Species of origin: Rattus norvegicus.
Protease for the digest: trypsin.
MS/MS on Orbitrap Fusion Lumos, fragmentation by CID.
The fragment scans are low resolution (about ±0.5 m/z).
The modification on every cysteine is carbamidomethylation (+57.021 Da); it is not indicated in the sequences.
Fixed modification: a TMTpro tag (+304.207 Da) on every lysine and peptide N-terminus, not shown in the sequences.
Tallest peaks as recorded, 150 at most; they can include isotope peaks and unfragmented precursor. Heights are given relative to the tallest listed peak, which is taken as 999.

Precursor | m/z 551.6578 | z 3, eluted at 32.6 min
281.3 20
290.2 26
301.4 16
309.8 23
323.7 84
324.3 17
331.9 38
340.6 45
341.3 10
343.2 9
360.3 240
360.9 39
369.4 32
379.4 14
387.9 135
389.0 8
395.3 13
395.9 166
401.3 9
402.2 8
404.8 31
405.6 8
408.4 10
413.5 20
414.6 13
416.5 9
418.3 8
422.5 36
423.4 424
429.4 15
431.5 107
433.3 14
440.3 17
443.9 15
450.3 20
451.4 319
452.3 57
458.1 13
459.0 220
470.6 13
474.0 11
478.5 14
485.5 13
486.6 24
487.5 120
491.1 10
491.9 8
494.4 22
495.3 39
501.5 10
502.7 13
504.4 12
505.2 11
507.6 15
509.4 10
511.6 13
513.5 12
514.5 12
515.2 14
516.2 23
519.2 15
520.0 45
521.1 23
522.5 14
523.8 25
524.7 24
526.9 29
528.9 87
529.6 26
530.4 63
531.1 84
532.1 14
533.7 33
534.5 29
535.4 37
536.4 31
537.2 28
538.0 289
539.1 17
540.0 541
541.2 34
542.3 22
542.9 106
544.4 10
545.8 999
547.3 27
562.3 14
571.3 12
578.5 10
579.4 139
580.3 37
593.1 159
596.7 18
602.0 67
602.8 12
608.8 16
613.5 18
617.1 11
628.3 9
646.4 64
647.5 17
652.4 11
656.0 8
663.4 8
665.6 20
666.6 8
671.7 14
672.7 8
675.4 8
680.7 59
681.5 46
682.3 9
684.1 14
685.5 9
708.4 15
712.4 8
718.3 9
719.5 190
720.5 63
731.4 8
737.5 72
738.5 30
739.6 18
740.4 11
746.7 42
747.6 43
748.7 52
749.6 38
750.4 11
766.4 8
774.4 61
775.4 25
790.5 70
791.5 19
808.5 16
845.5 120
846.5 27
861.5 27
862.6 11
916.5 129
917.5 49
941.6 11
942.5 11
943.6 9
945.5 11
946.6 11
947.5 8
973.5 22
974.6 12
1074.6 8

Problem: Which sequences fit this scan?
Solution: QNVQAAGTQK (very high)

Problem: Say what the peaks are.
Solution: 451.4 is y1, 579.4 is y2, 737.5 is y4, 404.8 is y5++, 547.3 is b2, 646.4 is b3, 323.7 is b3++, 774.4 is b4, 387.9 is b4++, 845.5 is b5, 423.4 is b5++, 916.5 is b6, 459.0 is b6++, 973.5 is b7, 487.5 is b7++, 538.0 is b8++, 719.5 is y4-H2O, 395.9 is y5-H2O++, 431.5 is y6-H2O++, 528.9 is b8-H2O++, 593.1 is b9-H2O++, 545.8 is precursor-H2O+++, 452.3 is y1 iso1, 580.3 is y2 iso1, 647.5 is b3 iso1, 738.5 is y4 iso1, 775.4 is b4 iso1, 846.5 is b5 iso1, 917.5 is b6 iso1, 974.6 is b7 iso1

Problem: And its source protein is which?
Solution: Deoxyguanosine kinase (Dguok, D3ZDE4), residues 76 to 85; number of other genes with the same peptide: 1.

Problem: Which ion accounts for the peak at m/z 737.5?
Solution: m/z 737.5 corresponds to y4, i.e. the last 4 residues (GTQK), charge 1+.

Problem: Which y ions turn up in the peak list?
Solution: y1, y2, y4 and y5.